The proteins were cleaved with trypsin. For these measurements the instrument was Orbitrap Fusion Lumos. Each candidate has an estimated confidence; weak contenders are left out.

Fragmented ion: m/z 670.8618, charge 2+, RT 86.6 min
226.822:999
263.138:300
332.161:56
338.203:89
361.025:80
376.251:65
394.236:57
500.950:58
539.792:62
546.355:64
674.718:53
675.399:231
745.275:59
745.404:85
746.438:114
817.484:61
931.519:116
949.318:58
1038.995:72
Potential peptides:
  [+304.2071]-AGIEAANFPF (0.99)
Theoretical neutral mass: 1339.7097 Da
Precursor mass error: -0.5 ppm
Share of listed intensity explained: 36%
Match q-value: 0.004
Precursor neutral mass: 1339.709 Da
Stretches of unproven order: G2-I3, P9-F10
Labelled peaks: 263.138 = y2 | 376.251 = b1 | 546.355 = b3 | 675.399 = b4 | 746.438 = b5 | 817.484 = b6 | 931.519 = b7